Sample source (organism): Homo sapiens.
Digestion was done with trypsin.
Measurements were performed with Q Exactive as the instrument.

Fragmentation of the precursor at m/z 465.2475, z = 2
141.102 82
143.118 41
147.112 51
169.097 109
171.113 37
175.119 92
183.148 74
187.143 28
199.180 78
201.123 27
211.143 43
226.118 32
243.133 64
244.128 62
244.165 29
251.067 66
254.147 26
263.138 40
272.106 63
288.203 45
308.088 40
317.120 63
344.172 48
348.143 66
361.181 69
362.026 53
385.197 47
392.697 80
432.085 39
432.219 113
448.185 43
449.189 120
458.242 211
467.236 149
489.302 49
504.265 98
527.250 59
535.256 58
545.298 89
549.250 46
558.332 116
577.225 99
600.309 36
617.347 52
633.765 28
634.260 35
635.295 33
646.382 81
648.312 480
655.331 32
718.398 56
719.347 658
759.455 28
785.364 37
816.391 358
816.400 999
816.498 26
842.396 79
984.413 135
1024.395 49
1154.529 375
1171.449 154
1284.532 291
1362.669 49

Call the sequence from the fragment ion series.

Charge 2+ and m/z 465.2475 put the neutral mass of the precursor at 928.480 Da.

From the C-terminus, the y series, with water plus one proton (19.018) as its origin:
y1 175.119: +156.101 = R
y 361.181: +186.062 = a gap consistent with W, or A + D, or E + G
y 432.219: +71.038 = A
y 545.298: +113.079 = L/I
y 648.312: +103.014 = C
y 719.347: +71.035 = A
y 816.400: +97.053 = P
The gap from the last y ion to the whole peptide (MH+) is 113.09, which corresponds to L/I

These singly charged ions give only part of the sequence: LPACLA[186.062 Da]R. Any L could be I.

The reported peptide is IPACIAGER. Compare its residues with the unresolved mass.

186.062 = GE (calculated 186.064)
Peptide mass: 928.480 Da (calculated).

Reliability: almost certain, 99%
Fragment ions: y(1) 175.12; a(2) 183.15; b(2) 211.14; internal PAC 272.11; y(3) 361.18; y(4) 432.22; y(5) 545.30; y(6) 648.31; y(7) 719.35; y(8) 816.40